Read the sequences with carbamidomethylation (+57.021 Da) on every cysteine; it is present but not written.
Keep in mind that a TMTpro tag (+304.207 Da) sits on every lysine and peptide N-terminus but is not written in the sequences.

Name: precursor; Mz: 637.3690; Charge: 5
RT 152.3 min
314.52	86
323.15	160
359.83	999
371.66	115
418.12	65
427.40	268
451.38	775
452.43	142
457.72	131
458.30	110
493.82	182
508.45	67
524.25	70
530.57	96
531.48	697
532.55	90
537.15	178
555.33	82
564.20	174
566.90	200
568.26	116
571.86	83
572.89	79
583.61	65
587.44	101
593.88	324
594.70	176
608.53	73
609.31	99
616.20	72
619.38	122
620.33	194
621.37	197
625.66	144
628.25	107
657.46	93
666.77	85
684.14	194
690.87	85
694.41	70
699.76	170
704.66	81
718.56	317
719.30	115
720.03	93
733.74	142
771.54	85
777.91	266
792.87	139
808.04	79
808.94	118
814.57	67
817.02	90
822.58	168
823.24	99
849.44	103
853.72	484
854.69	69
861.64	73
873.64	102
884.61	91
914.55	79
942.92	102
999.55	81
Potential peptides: {"IIPPQPMEGLGFLDALNSAPVPGIK": "confident"}
Modified residues: only the fixed ones
Precursor error: +0.5 ppm
Matched intensity: 42%
Cleavages seen: 9 of 24
Source protein: Serine/threonine-protein phosphatase 1 regulatory subunit 10 (Ppp1r10, Q80W00)
Position in protein: 280-304
Measured neutral mass: 3181.809 Da
Stretches of unproven order: I1-I2, P3-Q5, P6-G11, F12-A15, N17-A19, P20-V21, G23-I24
Fragment ions:
ion	m/z
y4++	359.83
y1	451.38
y1 iso1	452.43
b2	531.48
b2 iso1	532.55
y9++	593.88
y3	621.37
y4	718.56
b5	853.72
b5 iso1	854.69
y14++	873.64
y6	914.55
b15++	942.92

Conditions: Organism(s): Mus musculus. Proteomics part of a multi-omics study of retinal aging across nine genetically diverse mouse strains (C57BL/6J, 129S1/SvImJ, NZO/HlLtJ, WSB/EiJ, CAST/EiJ, PWK/PhJ, NOD/ShiLtJ, A/J, BALB/cJ) at 4, 12 and 18+ months in both sexes. Retinal samples were randomized into TMTpro 16-plex multiplexes with a pooled carrier channel, so each run mixes strains and ages. Half retinas extracted in methanol:acetonitrile:water, protein pellets resolubilized, reduced, alkylated, trypsin digested, C18 cleaned, TMTpro 16-plex labelled with pooled carrier; nanoLC 180 min on Orbitrap Eclipse with FAIMS, SPS MS3 real-time search, positive mode. The sample: material: retina; mixed conditions: nine mouse strains at 4, 12 and 18 months, both sexes, plus pooled carrier channel. Enzyme used for proteolysis: trypsin. The fragmentation method was CID, and the measurements were made on Orbitrap Eclipse. The fragment scans are low resolution (about ±0.5 m/z).